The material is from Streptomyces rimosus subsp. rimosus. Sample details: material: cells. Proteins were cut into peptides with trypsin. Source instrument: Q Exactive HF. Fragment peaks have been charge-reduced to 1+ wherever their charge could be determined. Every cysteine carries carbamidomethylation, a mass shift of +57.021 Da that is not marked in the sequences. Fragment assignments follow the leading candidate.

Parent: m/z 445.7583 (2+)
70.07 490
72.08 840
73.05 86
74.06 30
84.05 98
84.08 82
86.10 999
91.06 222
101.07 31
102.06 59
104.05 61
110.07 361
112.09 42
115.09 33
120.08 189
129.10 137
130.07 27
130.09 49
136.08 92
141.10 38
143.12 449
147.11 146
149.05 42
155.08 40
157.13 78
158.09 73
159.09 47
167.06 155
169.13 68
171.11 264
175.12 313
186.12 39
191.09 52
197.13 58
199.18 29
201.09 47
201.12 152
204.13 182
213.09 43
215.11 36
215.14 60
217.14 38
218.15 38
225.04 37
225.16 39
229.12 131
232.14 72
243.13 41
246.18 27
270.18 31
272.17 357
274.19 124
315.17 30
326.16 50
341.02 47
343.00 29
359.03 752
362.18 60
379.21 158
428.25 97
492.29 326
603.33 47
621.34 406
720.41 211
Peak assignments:
175.12 y1
232.14 y2
379.21 y3
492.29 y4
621.34 y5
720.41 y6
171.11 b2
270.18 b3
158.09 y1-NH3
215.11 y2-NH3
362.18 y3-NH3
603.33 y5-H2O
143.12 a2
201.12 internal VE-CO
215.14 internal EI-CO
229.12 internal VE
243.13 internal EI
72.08 V immonium
84.05 E-H2O immonium
86.10 L/I immonium
102.06 E immonium
112.09 R-NH3 immonium
120.08 F immonium
Top hit: GLVEIFGR
Assignment confidence: 0.99
Precursor error: -0.1 ppm
Intensity explained: 53%
Source protein: Transcription termination/antitermination protein NusG (nusG, A0ABY3Z3M6)
Location: 278-285
Order taken from the database: G1-L2